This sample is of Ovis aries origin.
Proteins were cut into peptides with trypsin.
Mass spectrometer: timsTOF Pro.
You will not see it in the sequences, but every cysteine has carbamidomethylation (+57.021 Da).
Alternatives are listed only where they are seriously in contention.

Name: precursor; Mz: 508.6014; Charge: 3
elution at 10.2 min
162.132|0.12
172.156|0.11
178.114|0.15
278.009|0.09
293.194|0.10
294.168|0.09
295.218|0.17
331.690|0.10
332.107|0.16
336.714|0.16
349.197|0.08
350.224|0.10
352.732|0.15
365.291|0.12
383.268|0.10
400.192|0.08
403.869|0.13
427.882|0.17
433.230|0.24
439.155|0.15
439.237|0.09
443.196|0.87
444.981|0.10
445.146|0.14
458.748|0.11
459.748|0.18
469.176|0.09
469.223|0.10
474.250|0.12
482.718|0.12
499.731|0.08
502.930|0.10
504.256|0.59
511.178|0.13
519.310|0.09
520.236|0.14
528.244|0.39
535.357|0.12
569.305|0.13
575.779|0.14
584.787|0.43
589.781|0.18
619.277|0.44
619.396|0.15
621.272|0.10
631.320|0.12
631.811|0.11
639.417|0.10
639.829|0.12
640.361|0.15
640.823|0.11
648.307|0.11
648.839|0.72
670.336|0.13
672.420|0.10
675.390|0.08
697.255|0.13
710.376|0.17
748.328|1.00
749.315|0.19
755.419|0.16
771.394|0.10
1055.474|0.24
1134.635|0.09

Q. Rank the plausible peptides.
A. NIKLGIHEDSQNR
Confidence: very high
Also possible: none close

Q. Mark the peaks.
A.
internal EDS 332.107
y3-NH3 400.192
y7(2+) 443.196
y8(2+) 499.731
precursor-NH3(3+) 502.930
y4 504.256
y9(2+) 528.244
y10-H2O(2+) 575.779
y10(2+) 584.787
y5 619.277
b6 639.417
y11-H2O(2+) 639.829
y11(2+) 648.839
y6 748.328
y9 1055.474

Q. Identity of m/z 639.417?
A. Ion b6 is the peak at m/z 639.417: the first 6 residues (NIKLGI), charge 1+.